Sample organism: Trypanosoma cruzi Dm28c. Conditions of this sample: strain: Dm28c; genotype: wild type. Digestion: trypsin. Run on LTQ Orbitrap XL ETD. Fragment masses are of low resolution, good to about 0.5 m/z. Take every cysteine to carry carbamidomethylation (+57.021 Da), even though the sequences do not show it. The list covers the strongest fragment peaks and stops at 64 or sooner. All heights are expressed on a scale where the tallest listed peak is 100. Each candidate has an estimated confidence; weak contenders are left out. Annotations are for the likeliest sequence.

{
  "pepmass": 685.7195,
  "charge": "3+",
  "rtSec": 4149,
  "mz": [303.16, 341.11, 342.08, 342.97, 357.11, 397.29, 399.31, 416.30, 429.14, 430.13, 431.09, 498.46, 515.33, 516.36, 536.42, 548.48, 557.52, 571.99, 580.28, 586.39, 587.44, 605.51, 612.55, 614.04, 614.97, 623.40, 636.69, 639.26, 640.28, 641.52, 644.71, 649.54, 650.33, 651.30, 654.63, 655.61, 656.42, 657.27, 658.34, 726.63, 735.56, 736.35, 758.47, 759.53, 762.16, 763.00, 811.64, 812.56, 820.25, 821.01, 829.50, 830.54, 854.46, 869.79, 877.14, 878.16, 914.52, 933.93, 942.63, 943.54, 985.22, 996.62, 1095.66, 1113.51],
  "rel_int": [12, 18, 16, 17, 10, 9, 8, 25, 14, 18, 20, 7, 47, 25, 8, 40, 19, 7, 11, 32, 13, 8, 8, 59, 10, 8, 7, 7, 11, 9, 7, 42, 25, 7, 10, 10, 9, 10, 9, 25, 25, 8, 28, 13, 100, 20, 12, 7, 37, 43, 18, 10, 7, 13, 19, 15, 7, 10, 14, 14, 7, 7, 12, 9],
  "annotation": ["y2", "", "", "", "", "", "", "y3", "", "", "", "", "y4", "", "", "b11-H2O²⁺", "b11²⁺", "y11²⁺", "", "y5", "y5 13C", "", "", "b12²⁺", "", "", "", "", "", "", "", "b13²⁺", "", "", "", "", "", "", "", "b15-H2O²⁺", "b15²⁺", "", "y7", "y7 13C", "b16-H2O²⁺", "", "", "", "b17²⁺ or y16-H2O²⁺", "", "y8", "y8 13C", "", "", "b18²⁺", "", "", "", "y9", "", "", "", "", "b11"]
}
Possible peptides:
1. VAEVSNEALTVIAATAVLQR | very high, 98%
Theoretical neutral mass: 2054.1372 Da | Mass error: -0.2 ppm | Backbone bonds with an ion: 8 of 19 | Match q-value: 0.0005 | Organism: Trypanosoma cruzi | Stretches of unproven order: V1-L9, T10-V11, A14-T15, Q19-R20